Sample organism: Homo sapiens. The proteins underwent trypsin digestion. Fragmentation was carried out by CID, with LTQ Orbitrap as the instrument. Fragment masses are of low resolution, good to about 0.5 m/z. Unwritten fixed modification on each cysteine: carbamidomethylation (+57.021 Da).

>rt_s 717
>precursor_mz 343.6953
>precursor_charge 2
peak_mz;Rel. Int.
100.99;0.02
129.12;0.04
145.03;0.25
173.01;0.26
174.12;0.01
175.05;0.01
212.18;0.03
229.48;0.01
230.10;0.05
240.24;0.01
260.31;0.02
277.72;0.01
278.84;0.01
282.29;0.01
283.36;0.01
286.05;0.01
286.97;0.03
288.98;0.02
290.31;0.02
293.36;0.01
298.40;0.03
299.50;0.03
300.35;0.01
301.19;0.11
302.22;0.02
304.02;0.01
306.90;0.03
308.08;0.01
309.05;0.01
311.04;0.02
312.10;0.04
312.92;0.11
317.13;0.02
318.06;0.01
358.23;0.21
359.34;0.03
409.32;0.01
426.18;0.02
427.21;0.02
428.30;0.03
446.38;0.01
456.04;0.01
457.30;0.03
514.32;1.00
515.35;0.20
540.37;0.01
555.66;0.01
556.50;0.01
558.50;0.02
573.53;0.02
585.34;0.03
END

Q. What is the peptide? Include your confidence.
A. TAGVPNK (99%)

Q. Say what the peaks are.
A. {"358.23": "y3", "457.30": "y4", "514.32": "y5", "585.34": "y6", "173.01": "b2", "230.10": "b3", "426.18": "b5", "129.12": "y1-H2O", "212.18": "b3-H2O", "145.03": "a2", "301.19": "a4", "359.34": "y3 M+1", "515.35": "y5 M+1"}

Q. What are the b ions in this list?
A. b2, b3 and b5.